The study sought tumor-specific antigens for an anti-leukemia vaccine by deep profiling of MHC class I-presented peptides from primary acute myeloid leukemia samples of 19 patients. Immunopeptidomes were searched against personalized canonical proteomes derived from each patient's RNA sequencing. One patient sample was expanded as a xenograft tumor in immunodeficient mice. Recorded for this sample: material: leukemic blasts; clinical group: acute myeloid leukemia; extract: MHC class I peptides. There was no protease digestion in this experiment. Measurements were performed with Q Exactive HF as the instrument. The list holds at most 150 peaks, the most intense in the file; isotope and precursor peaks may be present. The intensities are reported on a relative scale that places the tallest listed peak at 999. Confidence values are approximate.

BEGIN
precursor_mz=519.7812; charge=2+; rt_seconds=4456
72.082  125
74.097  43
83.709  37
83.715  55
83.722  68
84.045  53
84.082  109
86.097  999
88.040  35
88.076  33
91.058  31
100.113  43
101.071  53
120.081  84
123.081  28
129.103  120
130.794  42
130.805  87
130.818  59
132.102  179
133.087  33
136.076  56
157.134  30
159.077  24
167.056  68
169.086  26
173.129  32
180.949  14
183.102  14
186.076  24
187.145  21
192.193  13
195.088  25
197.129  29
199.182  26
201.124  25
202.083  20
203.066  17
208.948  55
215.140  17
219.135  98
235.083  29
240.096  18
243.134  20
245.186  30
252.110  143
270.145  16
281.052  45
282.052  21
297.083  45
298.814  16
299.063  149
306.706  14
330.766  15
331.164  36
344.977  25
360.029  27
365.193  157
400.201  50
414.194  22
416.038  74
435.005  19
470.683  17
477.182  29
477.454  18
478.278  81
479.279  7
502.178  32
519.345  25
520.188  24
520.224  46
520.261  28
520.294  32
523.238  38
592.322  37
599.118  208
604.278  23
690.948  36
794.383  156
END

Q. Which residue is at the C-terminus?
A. Residue: leucine or isoleucine (L/I).

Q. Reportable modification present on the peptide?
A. No, nothing to report.

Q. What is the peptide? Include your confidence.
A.
1) NHILNSDLL, 99%

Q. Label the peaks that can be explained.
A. 132.102 = y1, 245.186 = y2, 252.110 = b2, 365.193 = b3, 478.278 = b4, 592.322 = b5, 794.383 = b7, 235.083 = b2-NH3, 86.097 = Imm-L/I, 88.040 = Imm-D, 479.279 = b4 isotope

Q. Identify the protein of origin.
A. Zinc finger protein 623 (ZNF623, O75123), residues 103 to 111.

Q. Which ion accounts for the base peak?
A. For m/z 86.097, the assignment is Imm-L/I: the immonium ion of leucine or isoleucine.

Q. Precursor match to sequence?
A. m/z (calc) = 519.7826; error = -2.6 ppm.